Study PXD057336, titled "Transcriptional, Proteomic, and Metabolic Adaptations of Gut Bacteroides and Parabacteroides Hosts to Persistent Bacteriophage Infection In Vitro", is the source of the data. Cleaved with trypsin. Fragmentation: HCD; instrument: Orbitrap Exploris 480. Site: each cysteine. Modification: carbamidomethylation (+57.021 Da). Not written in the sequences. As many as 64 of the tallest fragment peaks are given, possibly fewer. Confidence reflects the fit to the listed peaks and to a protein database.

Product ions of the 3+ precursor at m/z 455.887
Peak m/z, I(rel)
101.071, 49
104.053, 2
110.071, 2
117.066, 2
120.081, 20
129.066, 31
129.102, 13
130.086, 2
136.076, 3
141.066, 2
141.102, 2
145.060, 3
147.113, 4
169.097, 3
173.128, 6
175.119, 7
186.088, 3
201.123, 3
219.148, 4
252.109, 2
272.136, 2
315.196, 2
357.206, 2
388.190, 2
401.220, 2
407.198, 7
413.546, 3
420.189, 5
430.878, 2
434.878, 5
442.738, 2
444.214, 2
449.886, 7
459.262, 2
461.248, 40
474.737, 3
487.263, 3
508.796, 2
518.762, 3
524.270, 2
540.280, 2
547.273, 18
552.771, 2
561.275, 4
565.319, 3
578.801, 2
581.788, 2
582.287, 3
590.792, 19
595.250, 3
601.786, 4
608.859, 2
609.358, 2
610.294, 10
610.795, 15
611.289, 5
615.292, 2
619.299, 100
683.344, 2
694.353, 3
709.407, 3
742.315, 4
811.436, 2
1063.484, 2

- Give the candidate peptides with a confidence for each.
  * GAGSGDAREYLNR (0.99)

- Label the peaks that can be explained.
  y11^2+ (619.299); a2 (101.071); y7^2+ (461.248); b2 (129.066); y10^2+ (590.792); y9^2+ (547.273); y11-18^2+ 13C (610.795); y11-18^2+ (610.294); y1 (175.119); parent-18^3+ (449.886); y8^2+ (518.762); b3 (186.088); imm Y (136.076); int. GS (145.060); y5 (694.353); y10-18^2+ 13C (582.287); int. GS-28 (117.066); y10-18^2+ (581.788); y2-17 (272.136)

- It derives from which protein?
  SusD family protein (BILFYP9_03652, A0A6N2WSH8, Bacteroides intestinalis), residues 420 to 432 (shared; other genes: 3).